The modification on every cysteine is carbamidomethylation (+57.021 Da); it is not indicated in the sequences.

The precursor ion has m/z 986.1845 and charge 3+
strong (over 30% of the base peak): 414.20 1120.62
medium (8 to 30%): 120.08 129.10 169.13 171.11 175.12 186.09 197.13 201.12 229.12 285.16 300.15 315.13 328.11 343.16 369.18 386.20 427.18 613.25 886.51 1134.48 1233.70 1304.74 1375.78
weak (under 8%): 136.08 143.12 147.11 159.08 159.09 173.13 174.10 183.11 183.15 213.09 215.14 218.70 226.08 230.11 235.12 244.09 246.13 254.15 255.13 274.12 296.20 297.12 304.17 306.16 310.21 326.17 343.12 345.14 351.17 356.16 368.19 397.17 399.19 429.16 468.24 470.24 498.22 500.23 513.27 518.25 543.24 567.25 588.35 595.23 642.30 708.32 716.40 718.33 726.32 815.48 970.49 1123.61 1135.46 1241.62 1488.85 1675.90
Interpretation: VENAVEITPDDVADIAAIPHAVQQAITR, 99%
Mods: none; Calculated monoisotopic mass: 2955.5302 Da; Bonds covered: 15 of 27; Source protein: Amidohydrolase (PMI0635, B4ESX5); Location: 277-304; Species: Proteus mirabilis; Neutral mass: 2955.532 Da
Ion assignments:
| m/z | ion |
|---|---|
| 175.12 | y1+ |
| 588.35 | y5+ |
| 716.40 | y6+ |
| 815.48 | y7+ |
| 886.51 | y8+ |
| 1120.62 | y10+ |
| 1233.70 | y11+ |
| 1304.74 | y12+ |
| 1375.78 | y13+ |
| 1488.85 | y14+ |
| 229.12 | b2+ |
| 343.16 | b3+ |
| 414.20 | b4+ |
| 513.27 | b5+ |
| 642.30 | b6+ |
| 397.17 | b4-NH3+ |
| 201.12 | a2+ |
| 285.16 | int. NAV |
| 297.12 | int. ENA-H2O |
| 300.15 | int. AVE |
| 306.16 | int. PHA |
| 315.13 | int. ENA |
| 328.11 | int. PDD |
| 427.18 | int. PDDV |
| 429.16 | int. TPDD |
| 498.22 | int. PDDVA |
| 613.25 | int. PDDVAD |

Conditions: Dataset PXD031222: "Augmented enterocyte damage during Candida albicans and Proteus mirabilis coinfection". The study's record names Candida albicans and Proteus mirabilis HI4320. Pellets were bead-beaten in SDS lysis buffer; supernatants were concentrated on C4 SPE. Proteins were reduced, alkylated, acetone-precipitated and digested with trypsin/LysC. Nano-LC on a 50 cm C18 column, positive ESI, Q Exactive HF data-dependent Top15 HCD, label-free. Sample conditions: strain: HI4320; medium: KBM cell culture medium; treatment: none (unconditioned medium); time: 5 h. The sample was digested using trypsin. Measured on Q Exactive HF.